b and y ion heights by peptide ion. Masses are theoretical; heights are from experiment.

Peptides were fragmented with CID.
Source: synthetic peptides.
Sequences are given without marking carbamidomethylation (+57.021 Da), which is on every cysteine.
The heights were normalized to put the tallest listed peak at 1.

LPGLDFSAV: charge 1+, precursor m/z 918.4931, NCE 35
268.166;0.03 "b3"
381.250;0.08 "b4"
423.224;0.03 "y4"
496.277;0.44 "b5"
538.251;0.05 "y5"
643.345;0.37 "b6"
651.335;0.03 "y6"
708.356;0.08 "y7"
730.377;0.45 "b7"
801.414;1.00 "b8"
805.409;0.73 "y8"

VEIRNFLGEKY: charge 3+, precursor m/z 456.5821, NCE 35
182.081;0.03 "y1"
229.118;0.16 "b2"
248.624;0.01 "y4++"
305.166;0.04 "y5++"
310.176;0.03 "y2"
342.202;0.02 "b3"
378.700;0.03 "y6++"
380.211;0.22 "b6++"
435.721;0.01 "y7++"
436.753;0.26 "b7++"
439.219;0.07 "y3"
496.240;0.87 "y4"
498.303;0.04 "b4"
513.772;0.09 "y8++"
570.314;1.00 "y9++"
593.833;0.11 "b10++"
609.324;0.15 "y5"
612.346;0.03 "b5"
634.835;0.22 "y10++"
756.393;0.02 "y6"
759.415;0.18 "b6"
1058.563;0.01 "b9"

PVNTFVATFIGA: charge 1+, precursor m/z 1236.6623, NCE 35
412.219;0.18 "b4"
658.356;0.73 "b6"
678.382;0.09 "y7"
729.393;0.82 "b7"
830.441;0.82 "b8"
977.509;0.82 "b9"
1090.593;1.00 "b10"
1147.615;0.27 "b11"

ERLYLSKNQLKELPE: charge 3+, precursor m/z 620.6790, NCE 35
245.113;0.42 "y2"
358.197;0.05 "y3"
399.235;0.02 "b3"
485.764;0.03 "y8++"
502.780;0.03 "b8++"
549.811;0.03 "y9++"
562.298;0.23 "b4"
566.809;0.10 "b9++"
593.327;0.02 "y10++"
675.382;0.11 "b5"
687.399;0.06 "b11++"
728.419;0.10 "y6"
751.920;0.11 "b12++"
762.414;0.11 "b6"
787.943;0.02 "y13++"
808.462;1.00 "b13++"
856.477;0.06 "y7"
856.988;0.03 "b14++"
865.994;0.05 "y14++"
890.509;0.13 "b7"
970.520;0.06 "y8"

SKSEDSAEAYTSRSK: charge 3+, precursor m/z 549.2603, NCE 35
216.134;0.05 "b2"
371.198;0.02 "y6++"
406.717;0.04 "y7++"
471.238;0.02 "y8++"
477.278;0.03 "y4"
534.728;0.01 "b10++"
578.326;0.08 "y5"
607.786;0.03 "y11++"
672.307;0.08 "y12++"
705.305;0.01 "b7"
706.818;0.07 "b13++"
715.823;1.00 "y13++"
741.389;0.05 "y6"
750.334;0.02 "b14++"
812.426;0.03 "y7"
834.348;0.03 "b8"
905.385;0.04 "b9"

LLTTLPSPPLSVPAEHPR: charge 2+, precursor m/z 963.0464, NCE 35
409.231;0.03 "y3"
429.271;0.04 "b4"
542.355;0.06 "b5"
600.330;0.13 "y11++"
692.373;0.17 "y13++"
706.363;0.28 "y6"
726.440;0.01 "b7"
748.915;0.06 "y14++"
799.438;0.04 "y15++"
805.432;0.03 "y7"
849.962;0.05 "y16++"
892.464;0.04 "y8"
906.504;0.01 "y17++"
920.545;0.01 "b9"
1102.600;0.04 "y10"
1199.653;0.22 "y11"
1219.730;0.04 "b12"
1286.685;0.04 "y12"
1383.738;1.00 "y13"
1496.822;0.02 "y14"
1516.862;0.01 "b15"
1653.921;0.04 "b16"

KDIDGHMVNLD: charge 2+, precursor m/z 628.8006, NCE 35
244.129;0.05 "b2"
247.129;0.05 "y2"
333.664;0.01 "b6++"
357.213;0.10 "b3"
361.172;0.06 "y3"
399.184;0.06 "b7++"
448.718;0.07 "b8++"
460.240;0.04 "y4"
472.240;0.15 "b4"
505.740;0.65 "b9++"
507.240;0.03 "y9++"
529.262;0.03 "b5"
562.282;1.00 "b10++"
564.753;0.04 "y10++"
591.281;0.08 "y5"
666.321;0.14 "b6"
728.340;0.06 "y6"
785.361;0.15 "y7"
797.361;0.19 "b7"
896.429;0.39 "b8"
900.388;0.17 "y8"
1010.472;0.11 "b9"
1013.472;0.10 "y9"
1128.499;0.10 "y10"

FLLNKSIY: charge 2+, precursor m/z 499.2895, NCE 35
182.081;0.41 "y1"
261.160;0.45 "b2"
295.165;0.10 "y2"
352.211;0.03 "b6++"
369.213;0.03 "y6++"
374.244;0.07 "b3"
408.753;0.07 "b7++"
425.755;0.02 "y7++"
488.287;0.02 "b4"
510.292;0.03 "y4"
616.382;0.03 "b5"
624.335;0.20 "y5"
703.414;0.08 "b6"
737.419;1.00 "y6"
816.498;0.79 "b7"
850.503;0.03 "y7"

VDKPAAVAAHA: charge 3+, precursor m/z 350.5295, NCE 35
172.102;0.01 "b3++"
185.098;0.07 "y4++"
215.103;0.09 "b2"
227.114;0.05 "y2"
234.632;0.33 "y5++"
256.147;0.02 "b5++"
270.150;0.06 "y6++"
291.666;0.24 "b6++"
298.151;0.18 "y3"
305.669;0.04 "y7++"
341.200;0.52 "b7++"
343.198;0.03 "b3"
369.188;0.88 "y4"
376.719;0.08 "b8++"
412.237;0.01 "b9++"
418.243;0.37 "y9++"
440.250;0.04 "b4"
468.257;0.27 "y5"
475.756;1.00 "y10++"
480.767;0.09 "b10++"
511.287;0.05 "b5"
539.294;0.03 "y6"
582.325;0.35 "b6"
610.331;0.02 "y7"
681.393;0.04 "b7"
707.383;0.05 "y8"

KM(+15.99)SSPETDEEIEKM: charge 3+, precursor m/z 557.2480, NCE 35
278.153;0.04 "y2"
338.652;0.02 "b6++"
363.170;0.02 "b3"
389.176;0.02 "b7++"
407.196;0.03 "y3"
446.689;0.02 "b8++"
450.202;0.02 "b4"
497.724;0.02 "y8++"
511.211;0.04 "b9++"
520.280;0.07 "y4"
547.254;0.01 "b5"
575.732;0.02 "b10++"
632.274;0.07 "b11++"
649.323;0.03 "y5"
676.297;0.03 "b6"
696.795;0.23 "b12++"
697.803;0.05 "y12++"
760.843;1.00 "b13++"
771.321;0.08 "y13++"
777.345;0.02 "b7"
778.365;0.01 "y6"
893.392;0.01 "y7"

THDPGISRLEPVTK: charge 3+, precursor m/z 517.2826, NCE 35
222.644;0.04 "y4++"
239.114;0.31 "b2"
248.160;0.05 "y2"
354.141;0.31 "b3"
432.720;0.02 "b8++"
444.282;0.10 "y4"
489.262;0.04 "b9++"
508.215;0.10 "b5"
550.327;0.02 "y10++"
553.783;0.10 "b10++"
573.324;0.02 "y5"
598.854;1.00 "y11++"
602.309;0.02 "b11++"
621.299;0.01 "b6"
651.844;0.10 "b12++"
656.367;0.52 "y12++"
702.367;0.06 "b13++"
724.896;0.02 "y13++"

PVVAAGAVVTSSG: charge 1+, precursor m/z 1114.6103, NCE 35
351.151;0.01 "y4"
367.234;0.03 "b4"
438.271;0.05 "b5"
450.219;0.03 "y5"
495.293;0.06 "b6"
566.330;0.48 "b7"
620.325;0.02 "y7"
665.398;1.00 "b8"
677.346;0.04 "y8"
748.384;0.11 "y9"
764.466;0.90 "b9"
819.421;0.08 "y10"
865.514;0.61 "b10"
918.489;0.03 "y11"
952.546;0.30 "b11"
1039.578;0.60 "b12"

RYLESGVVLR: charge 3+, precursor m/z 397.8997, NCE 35
175.119;0.05 "y1"
194.139;0.13 "y3++"
243.674;0.11 "y4++"
272.184;0.10 "y5++"
281.653;0.07 "b4++"
288.203;0.26 "y2"
315.700;0.17 "y6++"
320.172;0.03 "b2"
325.169;0.07 "b5++"
353.680;0.09 "b6++"
380.222;0.31 "y7++"
387.271;1.00 "y3"
403.214;0.25 "b7++"
433.256;0.07 "b3"
452.748;0.30 "b8++"
486.340;0.15 "y4"
509.290;0.07 "b9++"
543.361;0.07 "y5"
562.298;0.16 "b4"
630.393;0.06 "y6"
649.330;0.08 "b5"
706.352;0.23 "b6"
805.420;0.06 "b7"

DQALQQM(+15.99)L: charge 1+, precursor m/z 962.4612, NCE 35
315.130;0.04 "b3"
407.196;0.21 "y3"
428.214;0.09 "b4"
535.254;0.26 "y4"
556.273;0.10 "b5"
648.339;0.31 "y5"
684.331;0.35 "b6"
719.376;0.39 "y6"
831.367;1.00 "b7"
847.434;0.12 "y7"